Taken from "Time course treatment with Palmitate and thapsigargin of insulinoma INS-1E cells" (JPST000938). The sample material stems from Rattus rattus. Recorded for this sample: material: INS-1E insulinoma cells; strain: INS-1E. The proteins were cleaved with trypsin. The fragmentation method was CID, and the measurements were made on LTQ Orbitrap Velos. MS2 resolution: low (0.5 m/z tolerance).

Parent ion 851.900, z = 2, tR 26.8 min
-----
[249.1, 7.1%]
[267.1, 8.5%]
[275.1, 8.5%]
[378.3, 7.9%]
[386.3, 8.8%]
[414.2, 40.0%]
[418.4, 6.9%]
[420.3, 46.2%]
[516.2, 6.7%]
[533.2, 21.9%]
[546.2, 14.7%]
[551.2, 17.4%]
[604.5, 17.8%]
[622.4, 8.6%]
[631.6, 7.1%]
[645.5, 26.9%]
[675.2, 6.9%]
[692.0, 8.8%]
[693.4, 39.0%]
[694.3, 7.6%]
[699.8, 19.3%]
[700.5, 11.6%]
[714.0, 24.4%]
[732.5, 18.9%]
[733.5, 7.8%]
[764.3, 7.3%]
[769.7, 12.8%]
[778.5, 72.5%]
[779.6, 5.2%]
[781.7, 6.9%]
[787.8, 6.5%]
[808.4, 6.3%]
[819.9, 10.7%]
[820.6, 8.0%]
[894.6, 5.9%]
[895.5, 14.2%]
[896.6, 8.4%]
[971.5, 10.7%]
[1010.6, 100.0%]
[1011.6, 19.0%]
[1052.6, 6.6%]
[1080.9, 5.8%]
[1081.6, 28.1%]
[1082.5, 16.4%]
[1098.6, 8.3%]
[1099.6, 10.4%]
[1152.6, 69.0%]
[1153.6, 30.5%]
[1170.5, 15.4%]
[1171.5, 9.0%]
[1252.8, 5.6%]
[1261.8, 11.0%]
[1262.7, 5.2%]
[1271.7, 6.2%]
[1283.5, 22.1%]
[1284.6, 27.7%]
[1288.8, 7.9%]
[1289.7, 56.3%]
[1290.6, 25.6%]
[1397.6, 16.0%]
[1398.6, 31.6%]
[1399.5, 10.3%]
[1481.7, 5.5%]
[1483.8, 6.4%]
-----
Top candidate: (+304.21)-DLAQYDAAHHEE (99%)
PTMs: an iTRAQ 8-plex tag on the N-terminus; Calculated monoisotopic mass: 1701.7901 Da; Backbone bonds with an ion: 11 of 11; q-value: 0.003; Precursor neutral mass: 1701.785 Da; Specificity: one end was not made by the enzyme
Identified fragments: y3 414.2 | b1 420.3 | y4-H2O 533.2 | y4 551.2 | b3 604.5 | y5 622.4 | b9 2+ 645.5 | y6-H2O 675.2 | y6 693.4 | y6 iso1 694.3 | b10 2+ 714.0 | b4 732.5 | b4 iso1 733.5 | b11 2+ 778.5 | y7 808.4 | b5 895.5 | b5 iso1 896.6 | y8 971.5 | b6 1010.6 | b6 iso1 1011.6 | b7 1081.6 | y9 1099.6 | b8 1152.6 | b8 iso1 1153.6 | y10 1170.5 | y10 iso1 1171.5 | b9-H2O 1271.7 | y11 1283.5 | b9 1289.7 | b9 iso1 1290.6